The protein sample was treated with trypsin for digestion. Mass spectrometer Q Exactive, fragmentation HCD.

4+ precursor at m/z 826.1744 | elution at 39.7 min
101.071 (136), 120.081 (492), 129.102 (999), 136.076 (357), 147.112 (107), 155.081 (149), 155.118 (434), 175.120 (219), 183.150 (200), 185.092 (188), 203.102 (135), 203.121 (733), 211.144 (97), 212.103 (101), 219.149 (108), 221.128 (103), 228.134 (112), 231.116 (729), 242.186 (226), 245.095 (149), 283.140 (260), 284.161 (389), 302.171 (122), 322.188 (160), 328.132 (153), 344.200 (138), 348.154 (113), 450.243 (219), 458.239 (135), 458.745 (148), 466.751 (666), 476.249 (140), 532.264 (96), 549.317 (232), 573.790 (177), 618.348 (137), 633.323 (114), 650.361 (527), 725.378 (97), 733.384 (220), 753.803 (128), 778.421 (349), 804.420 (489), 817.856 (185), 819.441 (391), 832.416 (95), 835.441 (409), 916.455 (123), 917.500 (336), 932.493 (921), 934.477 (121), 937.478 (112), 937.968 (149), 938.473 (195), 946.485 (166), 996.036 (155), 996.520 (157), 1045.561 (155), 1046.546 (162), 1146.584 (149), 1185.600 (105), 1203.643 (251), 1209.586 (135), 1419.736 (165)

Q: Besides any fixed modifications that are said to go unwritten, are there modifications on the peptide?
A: Yes, the peptide has oxidation on M9.

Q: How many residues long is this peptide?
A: Length: 28 residues.

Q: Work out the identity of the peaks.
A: 175.120 [y1 +R] | 322.188 [y2 +F] | 450.243 [y3 +Q] | 549.317 [y4 +V] | 650.361 [y5 +T] | 778.421 [y6 +Q] | 835.441 [y7 +G] | 932.493 [y8 +P] | 466.751 [y8++] | 1046.546 [y9 +N] | 1209.586 [y10 +Y] | 1419.736 [y12 +PI] | 946.485 [y16++] | 231.116 [b2 +VM] | 344.200 [b3 +I] | 819.441 [b7] | 458.745 [b8++ +P] | 532.264 [b9++ +M(+15.99)] | 1185.600 [b20++] | 458.239 [y8-NH3++] | 937.478 [y16-H2O++] | 937.968 [y16-NH3++] | 228.134 [b4-NH3++] | 573.790 [b10-H2O++] | 203.121 [a2] | 155.081 [internal PG] | 183.150 [internal PI-CO] | 185.092 [internal SP] | 211.144 [internal PI] | 212.103 [internal NP] | 242.186 [internal IK] | 245.095 [internal PM(+15.99)] | 283.140 [internal PGQ] | 348.154 [internal PYS] | 476.249 [internal KPYS] | 101.071 [Q immonium] | 120.081 [F immonium] | 136.076 [Y immonium] | 938.473 [y16-NH3++ isotope]

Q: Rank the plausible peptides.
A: VMIKPYSPM(+15.99)TFVQTDKPIYNPGQTVQFR, firm, 99%

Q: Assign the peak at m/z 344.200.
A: m/z 344.200, ion b3, the first 3 residues (VMI), charge 1+.